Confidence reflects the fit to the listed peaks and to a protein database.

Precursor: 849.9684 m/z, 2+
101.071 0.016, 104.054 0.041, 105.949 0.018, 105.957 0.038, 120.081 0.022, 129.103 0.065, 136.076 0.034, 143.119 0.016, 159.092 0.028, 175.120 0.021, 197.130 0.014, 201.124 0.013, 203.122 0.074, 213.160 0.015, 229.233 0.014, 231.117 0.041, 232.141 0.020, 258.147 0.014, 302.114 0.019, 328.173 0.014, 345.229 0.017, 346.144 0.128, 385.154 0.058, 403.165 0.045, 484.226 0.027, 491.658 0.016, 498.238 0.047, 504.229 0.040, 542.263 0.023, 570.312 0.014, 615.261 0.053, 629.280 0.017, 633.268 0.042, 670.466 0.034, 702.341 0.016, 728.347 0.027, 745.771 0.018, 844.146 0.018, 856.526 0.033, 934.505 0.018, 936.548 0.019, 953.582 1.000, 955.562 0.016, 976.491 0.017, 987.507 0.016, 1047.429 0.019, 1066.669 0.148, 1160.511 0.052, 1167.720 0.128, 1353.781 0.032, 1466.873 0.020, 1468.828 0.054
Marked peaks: {"175.120": "y1 +R", "232.141": "y2 +G", "345.229": "y3 +L", "670.466": "y6 +VLI", "856.526": "y8 +GE", "953.582": "y9 +P", "1066.669": "y10 +I", "1167.720": "y11 +T", "1353.781": "y12 +W", "1468.828": "y13 +D", "231.117": "b2 +MV", "346.144": "b3 +D", "633.268": "b5 +WT", "936.548": "y9-17", "615.261": "b5-18", "728.347": "b6-18", "203.122": "a2", "213.160": "internal VL", "302.114": "internal DW", "385.154": "internal DWT-18", "403.165": "internal DWT", "104.054": "immonium M", "159.092": "immonium W"}
Ranking: {"MVDWTIPGEVLILGR": "99%"}
Molecular formula: C78H127N19O21S
Calculated monoisotopic mass: 1697.9175 Da
Share of listed intensity explained: 75%
Bond coverage: 10 of 14
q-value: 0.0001
Order taken from the database: M1-V2, G8-E9, V10-I12

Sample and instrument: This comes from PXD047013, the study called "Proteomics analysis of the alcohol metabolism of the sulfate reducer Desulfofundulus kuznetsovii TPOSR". Sampled organism(s): Desulfofundulus sp. TPOSR. Protease used: trypsin. The instrument in this experiment was Orbitrap Exploris 480; ions were fragmented by HCD.